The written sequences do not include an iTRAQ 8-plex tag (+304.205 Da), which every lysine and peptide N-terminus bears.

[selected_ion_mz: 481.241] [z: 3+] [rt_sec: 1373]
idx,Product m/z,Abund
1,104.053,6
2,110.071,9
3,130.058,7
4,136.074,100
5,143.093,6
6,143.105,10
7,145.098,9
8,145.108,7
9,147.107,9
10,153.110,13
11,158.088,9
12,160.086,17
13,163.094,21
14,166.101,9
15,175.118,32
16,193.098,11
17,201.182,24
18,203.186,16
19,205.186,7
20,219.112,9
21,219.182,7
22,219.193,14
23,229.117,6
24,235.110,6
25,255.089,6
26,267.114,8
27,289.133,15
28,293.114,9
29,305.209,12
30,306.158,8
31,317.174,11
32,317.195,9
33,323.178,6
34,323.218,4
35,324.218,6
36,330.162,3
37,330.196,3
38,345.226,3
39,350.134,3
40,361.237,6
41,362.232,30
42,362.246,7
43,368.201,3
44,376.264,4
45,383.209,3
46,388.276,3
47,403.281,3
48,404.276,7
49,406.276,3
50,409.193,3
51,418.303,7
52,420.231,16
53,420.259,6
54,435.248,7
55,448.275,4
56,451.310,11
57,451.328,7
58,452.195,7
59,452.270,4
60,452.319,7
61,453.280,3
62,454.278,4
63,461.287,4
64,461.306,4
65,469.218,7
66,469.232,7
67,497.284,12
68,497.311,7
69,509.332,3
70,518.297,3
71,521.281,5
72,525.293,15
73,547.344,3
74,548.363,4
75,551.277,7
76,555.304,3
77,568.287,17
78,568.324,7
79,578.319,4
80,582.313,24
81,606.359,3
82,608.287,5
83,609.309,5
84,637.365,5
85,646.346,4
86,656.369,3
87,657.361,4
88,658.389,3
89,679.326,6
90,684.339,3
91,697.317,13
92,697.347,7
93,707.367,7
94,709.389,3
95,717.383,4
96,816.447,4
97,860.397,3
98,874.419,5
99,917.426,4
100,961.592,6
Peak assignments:
  104.053 immonium M
  136.074 immonium Y
  175.118 y1
  235.110 y3²⁺
  289.133 y2-NH3
  305.209 tag ion
  306.158 y2
  350.134 internal-GYE
  362.232 b1
  452.195 y3-NH3
  469.218 y3
  525.293 b2
  568.287 y4
  582.313 b3
  679.326 y5-H2O
  860.397 y6
  874.419 b5
Possible peptides: {"GYGYEVYMR": 0.99}
Matched intensity: 34% | Bond coverage: 7 of 8 | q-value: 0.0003 | Protein match: Archaeal Lon protease (TEU_09685, A0A097QVS6) | Residues: 313-321

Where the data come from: Biological source: Thermococcus eurythermalis. Recorded for this sample: strain: A501; material: cells; medium: Thermococcales rich medium; genome: CP008887-CP008888. Proteolytic enzyme: trypsin. Mass spectrometer: TripleTOF 5600.